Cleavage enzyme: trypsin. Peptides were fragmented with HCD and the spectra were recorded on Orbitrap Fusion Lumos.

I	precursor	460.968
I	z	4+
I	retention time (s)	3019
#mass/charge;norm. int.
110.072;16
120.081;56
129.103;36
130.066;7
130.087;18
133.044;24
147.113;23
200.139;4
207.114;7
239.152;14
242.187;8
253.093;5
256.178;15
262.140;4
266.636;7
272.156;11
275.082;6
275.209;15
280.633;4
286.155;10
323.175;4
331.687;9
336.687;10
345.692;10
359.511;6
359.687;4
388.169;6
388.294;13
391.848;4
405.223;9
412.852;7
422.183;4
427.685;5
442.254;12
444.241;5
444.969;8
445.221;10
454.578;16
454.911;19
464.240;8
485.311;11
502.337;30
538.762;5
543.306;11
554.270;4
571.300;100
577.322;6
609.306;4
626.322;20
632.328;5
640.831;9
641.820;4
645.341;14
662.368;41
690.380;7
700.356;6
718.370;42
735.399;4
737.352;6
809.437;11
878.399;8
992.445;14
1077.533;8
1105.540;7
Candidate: HDLGHFM(+15.99)LHC(+57.02)LTTDK (confidence 0.99)
Formula: C79H121N23O24S2 | Monoisotopic mass: 1839.8396 Da | Matched intensity: 28% | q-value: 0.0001
Identified fragments: imm(H) = 110.072 | imm(F) = 120.081 | y1-H2O = 129.103 | y1-NH3 = 130.087 | imm(C(cam)) = 133.044 | y1 = 147.113 | b2 = 253.093 | y2 = 262.140 | b5 2+ = 280.633 | b10 3+ = 422.183 | b7 2+ = 427.685 | prec-CH4SO 4+ = 444.969 | prec-CH4SO 4+ isotope = 445.221 | y4 = 464.240 | y5 = 577.322 | y6 = 737.352
Probable co-eluting peptide: VRWEFC(+57.02)NLKK (3+, m/z 460.58): b2 = 256.178 | y2 = 275.209 | y3 = 388.294 | y4 = 502.337 | b4 = 571.300 | y5 = 662.368 | b5 = 718.370 | y6 = 809.437 | b6 = 878.399 | b7 = 992.445